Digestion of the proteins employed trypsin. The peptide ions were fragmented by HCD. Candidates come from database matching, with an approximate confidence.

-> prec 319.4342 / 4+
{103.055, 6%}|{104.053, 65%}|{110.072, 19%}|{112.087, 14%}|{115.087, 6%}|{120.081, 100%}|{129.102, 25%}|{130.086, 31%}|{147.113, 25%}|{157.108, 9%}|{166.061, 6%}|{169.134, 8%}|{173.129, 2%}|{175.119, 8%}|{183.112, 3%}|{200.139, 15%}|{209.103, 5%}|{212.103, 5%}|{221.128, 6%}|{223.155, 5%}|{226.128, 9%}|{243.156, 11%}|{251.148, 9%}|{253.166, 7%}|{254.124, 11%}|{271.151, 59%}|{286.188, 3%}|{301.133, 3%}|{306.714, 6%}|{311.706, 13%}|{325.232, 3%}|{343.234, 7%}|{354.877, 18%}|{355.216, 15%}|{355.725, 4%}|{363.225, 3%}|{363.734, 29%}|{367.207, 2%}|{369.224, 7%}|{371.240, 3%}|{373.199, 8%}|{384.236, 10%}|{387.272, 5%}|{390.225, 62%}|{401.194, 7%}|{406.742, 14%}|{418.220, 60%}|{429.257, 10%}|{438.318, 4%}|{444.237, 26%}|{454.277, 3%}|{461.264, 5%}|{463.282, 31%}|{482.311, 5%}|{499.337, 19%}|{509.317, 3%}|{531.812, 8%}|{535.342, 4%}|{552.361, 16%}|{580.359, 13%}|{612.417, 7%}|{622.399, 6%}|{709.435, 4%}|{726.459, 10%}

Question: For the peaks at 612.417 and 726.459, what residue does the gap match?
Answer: The spacing of 114.042 matches asparagine (N), whose residue mass is 114.043.

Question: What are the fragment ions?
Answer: immonium M at 104.053; immonium R-NH3 at 112.087; immonium F at 120.081; y1-H2O+ at 129.102; y1-NH3+ at 130.086; y1+ at 147.113; a2+ at 243.156; b2-NH3+ at 254.124; b2+ at 271.151; y5++ at 306.714; y3+ at 343.234; y6-NH3++ at 355.216; y6++ at 363.734; int. NIR at 384.236; a3+ at 390.225; b3-NH3+ at 401.194; b3+ at 418.220; y7++ at 429.257; y4-NH3+ at 482.311; y4+ at 499.337; y5+ at 612.417; y6-NH3+ at 709.435; y6+ at 726.459

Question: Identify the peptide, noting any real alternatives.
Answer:
- RNFMNIRPVK 0.99

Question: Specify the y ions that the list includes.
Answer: y1, y3, y4, y5, y6 and y7.

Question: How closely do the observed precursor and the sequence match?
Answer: 0.0 ppm, based on a calculated m/z of 319.4342.

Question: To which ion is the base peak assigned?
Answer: m/z 120.081 is labelled immonium F, which refers to the immonium ion of phenylalanine.

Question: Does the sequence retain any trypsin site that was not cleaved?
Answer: 1 left uncut: after R1.